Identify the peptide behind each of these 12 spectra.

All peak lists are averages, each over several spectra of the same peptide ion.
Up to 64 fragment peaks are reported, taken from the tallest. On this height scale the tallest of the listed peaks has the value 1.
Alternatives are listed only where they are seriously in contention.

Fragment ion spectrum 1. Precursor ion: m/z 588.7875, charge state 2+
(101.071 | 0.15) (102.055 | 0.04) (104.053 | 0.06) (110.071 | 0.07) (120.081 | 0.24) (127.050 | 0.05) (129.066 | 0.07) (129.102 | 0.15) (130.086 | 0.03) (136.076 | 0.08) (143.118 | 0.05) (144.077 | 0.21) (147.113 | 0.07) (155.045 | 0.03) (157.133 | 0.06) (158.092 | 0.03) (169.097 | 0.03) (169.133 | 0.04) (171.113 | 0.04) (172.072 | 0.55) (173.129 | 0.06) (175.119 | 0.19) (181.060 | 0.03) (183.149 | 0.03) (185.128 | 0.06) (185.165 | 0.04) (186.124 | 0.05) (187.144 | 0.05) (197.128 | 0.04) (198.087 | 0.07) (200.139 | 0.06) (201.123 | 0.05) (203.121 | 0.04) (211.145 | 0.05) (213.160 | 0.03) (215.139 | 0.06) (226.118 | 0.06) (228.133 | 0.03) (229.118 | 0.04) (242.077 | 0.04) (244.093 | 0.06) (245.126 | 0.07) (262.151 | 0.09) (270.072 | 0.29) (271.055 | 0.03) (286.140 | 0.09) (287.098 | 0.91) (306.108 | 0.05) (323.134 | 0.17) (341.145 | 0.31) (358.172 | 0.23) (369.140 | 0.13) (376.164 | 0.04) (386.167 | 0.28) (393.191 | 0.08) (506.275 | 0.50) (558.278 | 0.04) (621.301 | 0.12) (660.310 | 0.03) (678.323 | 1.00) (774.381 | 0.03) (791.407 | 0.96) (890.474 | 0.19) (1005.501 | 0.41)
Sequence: (carb)-QDVLGDLMSR
Confidence in the match: very strong, 99%
Modifications: carbamylation on the N-terminus
Calculated monoisotopic mass: 1175.5605 Da
Matched intensity: 74%
Taxon: Escherichia coli
Peak assignments:
mz,ion
101.071,imm. Q
104.053,imm. M
143.118,int LG-28
144.077,a1
158.092,y1-17
171.113,int LG
172.072,b1
175.119,y1
185.165,int VL-28
201.123,int DL-28
213.160,int VL
229.118,int DL
245.126,y2-17
262.151,y2
270.072,b2-17
286.140,int LGD
287.098,b2
358.172,a3
369.140,b3-17
376.164,y3-17
386.167,b3
393.191,y3
506.275,y4
621.301,y5
660.310,y6-18
678.323,y6
774.381,y7-17
791.407,y7
890.474,y8
1005.501,y9

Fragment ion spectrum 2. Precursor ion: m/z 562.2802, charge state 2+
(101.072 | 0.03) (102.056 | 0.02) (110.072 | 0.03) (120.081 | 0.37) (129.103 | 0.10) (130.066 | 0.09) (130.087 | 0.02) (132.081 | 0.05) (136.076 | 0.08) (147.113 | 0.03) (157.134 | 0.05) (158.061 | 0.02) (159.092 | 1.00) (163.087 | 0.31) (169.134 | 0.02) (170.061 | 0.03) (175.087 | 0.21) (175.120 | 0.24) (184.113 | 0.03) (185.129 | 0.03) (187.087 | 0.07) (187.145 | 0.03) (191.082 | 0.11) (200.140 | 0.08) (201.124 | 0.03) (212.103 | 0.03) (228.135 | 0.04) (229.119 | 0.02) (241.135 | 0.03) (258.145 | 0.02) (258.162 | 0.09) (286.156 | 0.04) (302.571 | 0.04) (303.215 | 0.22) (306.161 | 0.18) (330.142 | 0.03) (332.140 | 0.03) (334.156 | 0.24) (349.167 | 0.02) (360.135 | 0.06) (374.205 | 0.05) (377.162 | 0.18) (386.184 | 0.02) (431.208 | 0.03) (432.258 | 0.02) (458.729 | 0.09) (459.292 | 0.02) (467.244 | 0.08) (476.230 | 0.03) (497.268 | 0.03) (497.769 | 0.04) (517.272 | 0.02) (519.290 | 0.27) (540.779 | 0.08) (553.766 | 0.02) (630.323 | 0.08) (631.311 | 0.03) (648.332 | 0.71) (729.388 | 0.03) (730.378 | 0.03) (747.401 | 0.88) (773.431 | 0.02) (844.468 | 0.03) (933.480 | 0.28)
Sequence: (carb)-FWVESEKR
Confidence in the match: very strong, 99%
Modifications: carbamylation on the N-terminus
Calculated monoisotopic mass: 1122.5458 Da
Matched intensity: 73%
Taxon: Escherichia coli
Peak assignments:
mz,ion
102.056,imm. E
120.081,imm. F
159.092,imm. W
163.087,a1
175.120,y1
191.082,b1
201.124,int VE-28
229.119,int VE
258.145,int EK
258.162,int WV-28
286.156,int WV
303.215,y2
349.167,a2
374.205,y6(2+)
377.162,b2
432.258,y3
458.729,y7-17(2+)
467.244,y7(2+)
476.230,b3
519.290,y4
553.766,precursor-17(2+)
630.323,y5-18
631.311,y5-17
648.332,y5
729.388,y6-18
730.378,y6-17
747.401,y6
933.480,y7

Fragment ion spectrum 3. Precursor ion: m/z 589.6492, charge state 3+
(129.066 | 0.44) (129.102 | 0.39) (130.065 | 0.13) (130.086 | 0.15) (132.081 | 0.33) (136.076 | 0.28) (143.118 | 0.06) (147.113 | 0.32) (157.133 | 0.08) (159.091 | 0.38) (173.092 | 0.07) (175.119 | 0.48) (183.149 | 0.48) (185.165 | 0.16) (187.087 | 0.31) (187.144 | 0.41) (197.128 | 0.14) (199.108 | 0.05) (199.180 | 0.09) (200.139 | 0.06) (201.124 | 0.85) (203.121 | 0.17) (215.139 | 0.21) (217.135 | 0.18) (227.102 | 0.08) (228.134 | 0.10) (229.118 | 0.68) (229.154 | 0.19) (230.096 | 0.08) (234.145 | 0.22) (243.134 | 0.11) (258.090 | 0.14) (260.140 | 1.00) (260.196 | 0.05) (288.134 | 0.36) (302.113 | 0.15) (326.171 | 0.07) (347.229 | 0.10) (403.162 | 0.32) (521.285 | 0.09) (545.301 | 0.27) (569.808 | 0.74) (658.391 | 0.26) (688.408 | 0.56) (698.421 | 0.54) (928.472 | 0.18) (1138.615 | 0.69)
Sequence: TWDLIPLCHPLMLSK
Confidence in the match: very strong, 99%
Modifications: none
Calculated monoisotopic mass: 1765.9259 Da
Matched intensity: 42%
Taxon: Escherichia coli
Peak assignments:
mz,ion
129.102,y1-18
130.086,y1-17
147.113,y1
159.091,imm. W
234.145,y2
260.140,a2
288.134,b2
347.229,y3
403.162,b3
521.285,y9(2+)
569.808,y10(2+)
688.408,y6
928.472,y8
1138.615,y10

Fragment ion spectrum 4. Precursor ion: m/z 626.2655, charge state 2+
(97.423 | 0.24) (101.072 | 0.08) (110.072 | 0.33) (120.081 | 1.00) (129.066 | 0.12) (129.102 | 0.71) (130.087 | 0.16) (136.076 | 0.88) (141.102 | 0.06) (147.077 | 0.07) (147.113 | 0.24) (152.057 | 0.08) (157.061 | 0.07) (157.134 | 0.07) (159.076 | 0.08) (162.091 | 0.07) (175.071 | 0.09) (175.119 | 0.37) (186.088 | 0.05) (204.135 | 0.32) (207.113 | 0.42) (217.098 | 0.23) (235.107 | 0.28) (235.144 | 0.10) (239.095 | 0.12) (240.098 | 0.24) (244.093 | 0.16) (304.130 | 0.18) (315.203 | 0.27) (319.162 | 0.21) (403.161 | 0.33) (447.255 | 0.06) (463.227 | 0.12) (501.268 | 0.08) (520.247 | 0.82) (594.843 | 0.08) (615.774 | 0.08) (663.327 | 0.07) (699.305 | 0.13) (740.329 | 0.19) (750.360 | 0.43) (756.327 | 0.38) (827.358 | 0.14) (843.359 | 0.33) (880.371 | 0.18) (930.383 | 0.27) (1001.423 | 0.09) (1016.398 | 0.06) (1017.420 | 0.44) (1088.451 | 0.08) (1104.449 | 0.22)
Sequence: FSSSSGY(ox)GGGSSR
Confidence in the match: very strong, 99%
Modifications: oxidation on Y7
Calculated monoisotopic mass: 1250.5164 Da
Matched intensity: 53%
Peak assignments:
mz,ion
120.081,imm. F
136.076,imm. Y
147.077,int SS-28
157.061,int SS-18
175.071,int SS
175.119,y1
207.113,a2
217.098,b2-18
235.107,b2
304.130,b3-18
463.227,y5
520.247,y6
699.305,y7
756.327,y8
843.359,y9
930.383,y10
1017.420,y11
1104.449,y12

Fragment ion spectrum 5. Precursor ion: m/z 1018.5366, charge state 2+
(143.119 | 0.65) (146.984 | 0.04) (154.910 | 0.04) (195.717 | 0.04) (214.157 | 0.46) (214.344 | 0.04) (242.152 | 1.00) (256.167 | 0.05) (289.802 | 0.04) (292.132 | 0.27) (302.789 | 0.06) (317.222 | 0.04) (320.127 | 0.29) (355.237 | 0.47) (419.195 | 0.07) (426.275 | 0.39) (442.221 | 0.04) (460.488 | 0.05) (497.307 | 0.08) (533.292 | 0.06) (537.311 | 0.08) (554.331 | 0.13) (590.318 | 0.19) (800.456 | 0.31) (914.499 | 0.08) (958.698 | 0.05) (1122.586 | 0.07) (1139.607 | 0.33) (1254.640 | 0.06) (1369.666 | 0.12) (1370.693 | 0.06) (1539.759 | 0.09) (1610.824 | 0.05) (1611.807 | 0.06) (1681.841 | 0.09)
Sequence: (cam)-IAIAAGIDDPQNPIGTDAVK
Confidence in the match: very strong, 99%
Modifications: carbamidomethylation on the N-terminus
Calculated monoisotopic mass: 2035.0586 Da
Matched intensity: 80%
Taxon: Escherichia coli
Peak assignments:
mz,ion
143.119,a1
214.157,a2
242.152,b2
256.167,int AIA
317.222,y3
355.237,b3
426.275,b4
497.307,b5
533.292,y5
554.331,b6
590.318,y6
800.456,y8
914.499,y9
1122.586,b11
1139.607,y11
1254.640,y12
1369.666,y13
1539.759,y15
1610.824,y16
1611.807,y16 iso1
1681.841,y17

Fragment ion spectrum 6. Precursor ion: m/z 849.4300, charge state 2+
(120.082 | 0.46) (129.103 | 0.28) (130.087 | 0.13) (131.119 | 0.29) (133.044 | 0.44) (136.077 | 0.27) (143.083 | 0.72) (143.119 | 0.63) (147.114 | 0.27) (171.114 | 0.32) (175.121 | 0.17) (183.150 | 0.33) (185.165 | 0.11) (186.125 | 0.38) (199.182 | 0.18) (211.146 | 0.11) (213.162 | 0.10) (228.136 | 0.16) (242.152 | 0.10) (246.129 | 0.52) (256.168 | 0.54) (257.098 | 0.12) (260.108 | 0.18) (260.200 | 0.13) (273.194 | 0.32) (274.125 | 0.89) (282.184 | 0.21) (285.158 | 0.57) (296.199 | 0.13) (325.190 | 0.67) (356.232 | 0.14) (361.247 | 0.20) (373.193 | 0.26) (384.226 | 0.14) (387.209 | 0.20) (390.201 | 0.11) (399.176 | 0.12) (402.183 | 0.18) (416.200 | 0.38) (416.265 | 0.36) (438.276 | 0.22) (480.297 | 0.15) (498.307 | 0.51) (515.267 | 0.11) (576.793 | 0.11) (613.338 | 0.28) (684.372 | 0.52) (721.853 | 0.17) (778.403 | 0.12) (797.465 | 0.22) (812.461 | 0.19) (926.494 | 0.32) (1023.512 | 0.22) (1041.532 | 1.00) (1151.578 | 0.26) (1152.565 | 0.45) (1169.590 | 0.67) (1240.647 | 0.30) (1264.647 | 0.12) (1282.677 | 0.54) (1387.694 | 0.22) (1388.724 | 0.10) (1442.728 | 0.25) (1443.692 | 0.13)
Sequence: (carb)-VLC(cam)LQDEIADHTLK
Confidence in the match: very strong, 99%
Modifications: carbamylation on the N-terminus and carbamidomethylation on C3
Calculated monoisotopic mass: 1696.8454 Da
Matched intensity: 55%
Taxon: Escherichia coli
Peak assignments:
mz,ion
129.103,y1-18
130.087,y1-17
133.044,imm. C(cam)
143.083,b1
147.114,y1
242.152,int LQ
246.129,int LC(cam)-28
256.168,b2
260.200,y2
274.125,int LC(cam)
361.247,y3
387.209,int LC(cam)L
402.183,int C(cam)LQ
416.200,b3
480.297,y4-18
498.307,y4
515.267,int LC(cam)LQ
613.338,y5
684.372,y6
721.853,y12(2+)
778.403,y13(2+)
797.465,y7
926.494,y8
1023.512,y9-18
1041.532,y9
1151.578,y10-18
1152.565,y10-17
1169.590,y10
1282.677,y11

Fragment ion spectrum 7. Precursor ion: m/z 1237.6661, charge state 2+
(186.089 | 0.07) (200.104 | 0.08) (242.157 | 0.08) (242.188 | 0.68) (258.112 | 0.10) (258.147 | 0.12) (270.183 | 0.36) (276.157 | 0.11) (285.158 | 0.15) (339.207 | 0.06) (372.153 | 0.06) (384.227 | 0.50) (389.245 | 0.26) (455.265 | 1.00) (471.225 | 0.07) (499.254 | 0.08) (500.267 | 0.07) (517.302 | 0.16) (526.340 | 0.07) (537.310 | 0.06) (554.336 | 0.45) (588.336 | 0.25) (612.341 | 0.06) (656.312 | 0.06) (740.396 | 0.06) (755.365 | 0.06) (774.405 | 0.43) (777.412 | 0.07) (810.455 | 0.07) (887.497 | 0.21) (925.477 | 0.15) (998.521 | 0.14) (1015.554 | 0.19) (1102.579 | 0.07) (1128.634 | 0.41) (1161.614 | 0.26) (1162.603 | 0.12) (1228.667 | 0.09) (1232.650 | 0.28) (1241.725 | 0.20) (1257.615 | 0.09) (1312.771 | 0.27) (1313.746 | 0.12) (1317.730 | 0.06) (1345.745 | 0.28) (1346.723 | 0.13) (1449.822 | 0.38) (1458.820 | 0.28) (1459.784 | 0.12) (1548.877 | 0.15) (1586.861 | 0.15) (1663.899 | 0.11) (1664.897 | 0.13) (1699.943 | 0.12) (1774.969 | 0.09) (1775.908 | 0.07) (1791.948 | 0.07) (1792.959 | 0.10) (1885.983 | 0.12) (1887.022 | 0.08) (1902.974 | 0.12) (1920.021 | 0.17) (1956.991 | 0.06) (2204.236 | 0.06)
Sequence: (cm)-LVNAVQQDVHAILQLGEAQIEK
Confidence in the match: very strong, 99%
Modifications: carboxymethylation on the N-terminus
Calculated monoisotopic mass: 2473.3177 Da
Matched intensity: 54%
Taxon: Escherichia coli
Peak assignments:
mz,ion
186.089,int NA
200.104,int AQ
258.112,int GEA
258.147,y2-18
276.157,y2
285.158,int VNA
372.153,int QQD
384.227,int VNAV
389.245,y3
471.225,int VQQD
500.267,y4-17
517.302,y4
537.310,b5-18
588.336,y5
612.341,y11-18(2+)
774.405,y7
887.497,y8
998.521,y9-17
1015.554,y9
1102.579,y20(2+)
1128.634,y10
1162.603,b10
1228.667,precursor-18(2+)
1241.725,y11
1312.771,y12
1346.723,b12
1449.822,y13
1459.784,b13
1548.877,y14
1663.899,y15
1664.897,y15 iso1
1774.969,y16-17
1791.948,y16
1792.959,y16 iso1
1887.022,b17
1902.974,y17-17
1920.021,y17
2204.236,y20

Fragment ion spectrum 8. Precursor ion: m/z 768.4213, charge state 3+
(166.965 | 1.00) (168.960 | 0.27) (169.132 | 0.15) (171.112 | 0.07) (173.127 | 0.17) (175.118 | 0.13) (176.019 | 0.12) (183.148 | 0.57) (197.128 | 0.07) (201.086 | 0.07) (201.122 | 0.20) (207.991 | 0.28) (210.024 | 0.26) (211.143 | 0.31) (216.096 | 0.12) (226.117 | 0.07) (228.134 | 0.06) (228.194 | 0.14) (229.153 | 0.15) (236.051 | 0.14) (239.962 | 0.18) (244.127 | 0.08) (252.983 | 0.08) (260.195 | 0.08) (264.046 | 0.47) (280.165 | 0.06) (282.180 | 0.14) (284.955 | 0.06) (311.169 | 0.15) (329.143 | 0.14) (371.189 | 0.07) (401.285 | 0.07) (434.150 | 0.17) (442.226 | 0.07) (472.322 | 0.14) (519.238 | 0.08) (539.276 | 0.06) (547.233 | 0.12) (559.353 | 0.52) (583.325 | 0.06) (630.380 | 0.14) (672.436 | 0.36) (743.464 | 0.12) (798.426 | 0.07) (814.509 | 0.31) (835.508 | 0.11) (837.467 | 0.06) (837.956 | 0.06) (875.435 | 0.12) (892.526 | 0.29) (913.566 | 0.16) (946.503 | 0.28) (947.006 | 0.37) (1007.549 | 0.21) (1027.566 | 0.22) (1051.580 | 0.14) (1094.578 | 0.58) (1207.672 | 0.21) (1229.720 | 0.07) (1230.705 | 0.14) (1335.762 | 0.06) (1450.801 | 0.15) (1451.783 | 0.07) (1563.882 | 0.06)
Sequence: LSPIAEQ(deam)LDKISDGYISALLR
Confidence in the match: very strong, 99%
Modifications: deamidation on Q7
Calculated monoisotopic mass: 2302.2420 Da
Matched intensity: 35%
Taxon: Escherichia coli
Peak assignments:
mz,ion
173.127,a2
175.118,y1
201.122,b2
280.165,b3-18
282.180,int PIA
401.285,y3
472.322,y4
539.276,y10-17(2+)
559.353,y5
672.436,y6
835.508,y7
837.956,y15-18(2+)
892.526,y8
947.006,y17(2+)
1007.549,y9
1094.578,y10
1207.672,y11
1335.762,y12
1450.801,y13
1451.783,y13 iso1
1563.882,y14

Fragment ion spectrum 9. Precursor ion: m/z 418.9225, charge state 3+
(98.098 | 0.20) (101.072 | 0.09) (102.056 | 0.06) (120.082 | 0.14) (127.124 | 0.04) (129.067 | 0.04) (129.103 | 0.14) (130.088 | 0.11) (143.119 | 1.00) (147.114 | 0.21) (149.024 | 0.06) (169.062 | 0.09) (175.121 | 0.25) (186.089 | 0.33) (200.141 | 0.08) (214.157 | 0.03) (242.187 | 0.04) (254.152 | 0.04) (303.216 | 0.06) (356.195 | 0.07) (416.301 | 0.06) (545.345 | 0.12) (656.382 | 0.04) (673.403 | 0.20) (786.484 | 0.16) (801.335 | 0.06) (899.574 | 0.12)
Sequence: (cam)-IGQLLQELKR
Confidence in the match: very strong, 99%
Modifications: carbamidomethylation on the N-terminus
Calculated monoisotopic mass: 1253.7456 Da
Matched intensity: 70%
Taxon: Escherichia coli
Peak assignments:
mz,ion
101.072,imm. Q
102.056,imm. E
143.119,a1
175.121,y1
186.089,int GQ
200.141,a2
242.187,int LK
303.216,y2
356.195,b3
416.301,y3
545.345,y4
656.382,y5-17
673.403,y5
786.484,y6
899.574,y7

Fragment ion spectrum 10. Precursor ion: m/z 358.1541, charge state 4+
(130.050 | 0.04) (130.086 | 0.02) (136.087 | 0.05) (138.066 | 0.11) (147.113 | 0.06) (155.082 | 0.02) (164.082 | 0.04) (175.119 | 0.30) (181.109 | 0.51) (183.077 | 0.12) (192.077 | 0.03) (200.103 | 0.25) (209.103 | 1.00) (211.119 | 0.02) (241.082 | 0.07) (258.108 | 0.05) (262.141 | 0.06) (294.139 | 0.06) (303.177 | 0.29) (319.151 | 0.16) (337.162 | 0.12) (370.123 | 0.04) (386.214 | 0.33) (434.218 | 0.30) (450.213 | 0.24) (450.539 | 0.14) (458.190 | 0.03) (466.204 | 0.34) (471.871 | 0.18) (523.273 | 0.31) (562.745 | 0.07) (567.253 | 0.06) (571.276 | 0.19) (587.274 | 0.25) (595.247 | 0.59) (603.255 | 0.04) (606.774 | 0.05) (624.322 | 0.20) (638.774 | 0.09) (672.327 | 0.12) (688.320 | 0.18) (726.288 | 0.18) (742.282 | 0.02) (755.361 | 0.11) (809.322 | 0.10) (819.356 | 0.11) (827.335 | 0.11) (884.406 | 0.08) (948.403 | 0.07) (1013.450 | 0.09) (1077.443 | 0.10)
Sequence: HAQEEM(ox)THM(ox)QR
Confidence in the match: strong, 95%
Modifications: oxidation on M6 and oxidation on M9
Calculated monoisotopic mass: 1428.5874 Da
Matched intensity: 66%
Taxon: Escherichia coli
Peak assignments:
mz,ion
175.119,y1
181.109,a2
200.103,int AQ
209.103,b2
258.108,int QE
262.141,y4-64(2+)
294.139,y4(2+)
303.177,y2
319.151,b3-18
337.162,b3
386.214,y3-64
450.213,y3
458.190,int AQEE
466.204,b4
523.273,y4-64
567.253,a5
587.274,y4
595.247,b5
624.322,y5-64
688.320,y5
742.282,b6

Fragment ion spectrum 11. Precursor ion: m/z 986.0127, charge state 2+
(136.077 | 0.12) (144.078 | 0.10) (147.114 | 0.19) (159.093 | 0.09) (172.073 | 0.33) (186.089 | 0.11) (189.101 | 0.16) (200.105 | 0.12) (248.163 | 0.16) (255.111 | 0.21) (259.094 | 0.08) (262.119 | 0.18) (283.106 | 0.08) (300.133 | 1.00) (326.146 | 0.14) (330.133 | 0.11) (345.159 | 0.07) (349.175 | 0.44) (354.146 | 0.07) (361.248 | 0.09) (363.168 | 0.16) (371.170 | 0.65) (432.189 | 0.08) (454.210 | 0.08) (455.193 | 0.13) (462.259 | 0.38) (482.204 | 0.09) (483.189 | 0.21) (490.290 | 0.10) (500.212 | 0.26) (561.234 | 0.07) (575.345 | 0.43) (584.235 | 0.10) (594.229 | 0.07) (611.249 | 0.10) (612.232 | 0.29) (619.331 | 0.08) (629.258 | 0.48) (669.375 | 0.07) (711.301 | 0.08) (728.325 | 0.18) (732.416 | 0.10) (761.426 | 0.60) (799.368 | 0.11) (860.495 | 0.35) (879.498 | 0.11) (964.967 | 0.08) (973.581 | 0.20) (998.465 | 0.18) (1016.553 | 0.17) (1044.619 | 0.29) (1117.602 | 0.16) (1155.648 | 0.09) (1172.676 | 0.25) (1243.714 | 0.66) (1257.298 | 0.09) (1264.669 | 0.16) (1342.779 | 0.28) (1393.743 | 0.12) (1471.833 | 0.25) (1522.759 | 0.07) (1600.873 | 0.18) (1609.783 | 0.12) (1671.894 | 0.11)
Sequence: (cam)-GGQAEEVAQAIVWLLSDK
Confidence in the match: very strong, 99%
Modifications: carbamidomethylation on the N-terminus
Calculated monoisotopic mass: 1970.0109 Da
Matched intensity: 74%
Taxon: Escherichia coli
Peak assignments:
mz,ion
144.078,a2
147.114,y1
159.093,imm. W
172.073,b2
186.089,int GQ
200.105,int QA
259.094,int EE
283.106,b3-17
300.133,b3
330.133,int AEE
349.175,y3
354.146,b4-17
371.170,b4
462.259,y4
482.204,b5-18
483.189,b5-17
500.212,b5
575.345,y5
611.249,b6-18
612.232,b6-17
629.258,b6
711.301,b7-17
728.325,b7
761.426,y6
799.368,b8
860.495,y7
973.581,y8
998.465,b10
1044.619,y9
1155.648,y10-17
1172.676,y10
1243.714,y11
1342.779,y12
1471.833,y13
1600.873,y14
1671.894,y15

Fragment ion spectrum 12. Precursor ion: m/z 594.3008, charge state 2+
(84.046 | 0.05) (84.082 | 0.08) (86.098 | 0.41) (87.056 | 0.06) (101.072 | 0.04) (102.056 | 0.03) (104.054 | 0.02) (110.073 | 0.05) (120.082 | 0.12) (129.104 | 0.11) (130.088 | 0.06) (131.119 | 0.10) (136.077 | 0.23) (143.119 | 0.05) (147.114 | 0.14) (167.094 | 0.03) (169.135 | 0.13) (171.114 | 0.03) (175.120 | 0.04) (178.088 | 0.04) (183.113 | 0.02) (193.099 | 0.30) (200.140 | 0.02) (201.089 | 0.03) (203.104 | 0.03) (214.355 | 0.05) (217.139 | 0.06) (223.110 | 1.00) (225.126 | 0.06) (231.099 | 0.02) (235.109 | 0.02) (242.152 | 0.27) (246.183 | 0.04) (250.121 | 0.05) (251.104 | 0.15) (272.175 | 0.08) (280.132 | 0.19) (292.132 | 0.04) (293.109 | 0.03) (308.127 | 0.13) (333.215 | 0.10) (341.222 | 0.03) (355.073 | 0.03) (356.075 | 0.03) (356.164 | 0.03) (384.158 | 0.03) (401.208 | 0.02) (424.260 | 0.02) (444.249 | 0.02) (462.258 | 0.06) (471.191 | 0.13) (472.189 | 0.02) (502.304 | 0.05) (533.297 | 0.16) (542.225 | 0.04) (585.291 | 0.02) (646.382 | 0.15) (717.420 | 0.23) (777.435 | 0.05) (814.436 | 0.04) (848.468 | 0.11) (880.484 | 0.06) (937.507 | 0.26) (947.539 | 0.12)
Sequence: SY(cam)YALAESVK
Confidence in the match: very strong, 99%
Modifications: carbamidomethylation on Y2
Calculated monoisotopic mass: 1186.5870 Da
Matched intensity: 40%
Taxon: Escherichia coli
Peak assignments:
mz,ion
84.046,imm. E-18
84.082,imm. K-17
86.098,imm. L/I
102.056,imm. E
129.104,y1-18
130.088,y1-17
136.077,imm. Y
147.114,y1
246.183,y2
280.132,a2
308.127,b2
333.215,y3
401.208,int LAES
444.249,y4-18
462.258,y4
471.191,b3
472.189,b3 iso1
533.297,y5
542.225,b4
646.382,y6
717.420,y7
880.484,y8

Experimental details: Sample organism: Escherichia coli. Fragmentation was carried out by HCD.